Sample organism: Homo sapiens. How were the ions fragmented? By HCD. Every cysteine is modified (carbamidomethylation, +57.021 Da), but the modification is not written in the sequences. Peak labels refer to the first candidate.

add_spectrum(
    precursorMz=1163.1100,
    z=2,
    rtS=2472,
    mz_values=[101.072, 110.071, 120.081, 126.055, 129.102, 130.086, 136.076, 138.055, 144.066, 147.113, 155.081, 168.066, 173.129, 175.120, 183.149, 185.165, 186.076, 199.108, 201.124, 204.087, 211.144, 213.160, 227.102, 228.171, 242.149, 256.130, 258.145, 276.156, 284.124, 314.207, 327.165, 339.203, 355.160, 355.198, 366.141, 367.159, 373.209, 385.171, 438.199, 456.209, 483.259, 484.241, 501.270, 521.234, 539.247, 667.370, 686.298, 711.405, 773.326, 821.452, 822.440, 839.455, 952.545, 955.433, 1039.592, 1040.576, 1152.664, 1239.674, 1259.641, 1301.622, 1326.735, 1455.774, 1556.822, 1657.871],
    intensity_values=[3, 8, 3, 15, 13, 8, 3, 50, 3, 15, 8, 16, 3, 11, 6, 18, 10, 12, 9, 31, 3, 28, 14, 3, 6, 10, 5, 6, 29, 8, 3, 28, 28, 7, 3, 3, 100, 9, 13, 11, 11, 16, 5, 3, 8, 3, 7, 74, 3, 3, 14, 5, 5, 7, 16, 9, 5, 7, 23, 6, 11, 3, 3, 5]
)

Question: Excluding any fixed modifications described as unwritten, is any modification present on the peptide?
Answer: Modifications to report: none.

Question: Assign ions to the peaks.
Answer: 147.113 (y1), 276.156 (y2), 373.209 (y3), 501.270 (y4), 711.405 (y6), 839.455 (y7), 952.545 (y8), 1039.592 (y9), 1152.664 (y10), 1326.735 (y12), 1455.774 (y13), 1556.822 (y14), 1657.871 (y15), 213.160 (b2), 314.207 (b3), 129.102 (y1-H2O), 130.086 (y1-NH3), 258.145 (y2-H2O), 355.198 (y3-H2O), 483.259 (y4-H2O), 484.241 (y4-NH3), 821.452 (y7-H2O), 822.440 (y7-NH3), 185.165 (a2), 155.081 (int(PG)), 173.129 (int(VT-CO)), 183.149 (int(PL-CO)), 199.108 (int(TP)), 201.124 (int(VT)), 211.144 (int(PL)), 227.102 (int(PE)), 242.149 (int(LQ)), 256.130 (int(TPG)), 284.124 (int(PGE)), 339.203 (int(LQP)), 355.160 (int(QPE)), 385.171 (int(TPGE)), 456.209 (int(PGEAT)), 101.072 (immonium Q)

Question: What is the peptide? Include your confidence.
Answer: IVTPGEATTESSISLQPLQPEK
Estimated probability: 99%

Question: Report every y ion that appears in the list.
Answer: y1, y2, y3, y4, y6, y7, y8, y9, y10, y12, y13, y14 and y15.

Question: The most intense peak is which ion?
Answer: You are looking at y3 at m/z 373.209, which corresponds to the last 3 residues (PEK), charge 1+.

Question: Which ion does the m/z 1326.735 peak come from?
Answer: The peak at m/z 1326.735 is y12: the last 12 residues (SSISLQPLQPEK), charge 1+.

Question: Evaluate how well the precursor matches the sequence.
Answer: Calculated m/z 1163.1128 implies an error of -2.4 ppm.